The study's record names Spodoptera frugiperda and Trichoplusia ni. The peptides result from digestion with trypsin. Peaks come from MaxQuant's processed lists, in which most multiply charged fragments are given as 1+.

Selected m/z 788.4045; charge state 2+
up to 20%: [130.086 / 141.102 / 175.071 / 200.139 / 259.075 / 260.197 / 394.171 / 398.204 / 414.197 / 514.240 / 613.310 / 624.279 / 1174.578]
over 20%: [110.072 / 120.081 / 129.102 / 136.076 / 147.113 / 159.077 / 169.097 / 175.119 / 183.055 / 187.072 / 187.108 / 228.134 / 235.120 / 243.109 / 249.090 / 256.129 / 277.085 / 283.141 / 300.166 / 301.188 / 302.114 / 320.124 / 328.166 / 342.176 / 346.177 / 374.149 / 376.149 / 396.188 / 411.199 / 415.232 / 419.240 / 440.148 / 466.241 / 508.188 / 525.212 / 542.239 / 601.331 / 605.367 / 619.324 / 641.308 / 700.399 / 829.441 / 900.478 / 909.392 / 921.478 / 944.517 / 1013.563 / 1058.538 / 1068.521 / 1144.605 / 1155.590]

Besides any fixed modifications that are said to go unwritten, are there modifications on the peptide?
Negative.

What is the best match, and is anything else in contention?
* SSVSAMIAEVSVNGPK, confident

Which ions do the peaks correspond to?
{"y1": 147.113, "y3": 301.188, "y4": 415.232, "y6": 601.331, "y7": 700.399, "y8": 829.441, "y9": 900.478, "y10": 1013.563, "y11": 1144.605, "b2": 175.071, "y1-H2O": 129.102, "y1-NH3": 130.086, "y4-NH3": 398.204, "b3-H2O": 256.129, "b5-H2O": 414.197}

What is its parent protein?
MATH and LRR domain-containing protein PFE0570w (LOC118262080, A0A9R0F0W3, Spodoptera frugiperda), residues 758 to 773.

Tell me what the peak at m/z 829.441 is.
mz=829.441; ion=y8; description=the last 8 residues (EVSVNGPK), charge 1+

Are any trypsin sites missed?
Zero missed sites.

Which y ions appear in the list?
y1, y3, y4, y6, y7, y8, y9, y10 and y11.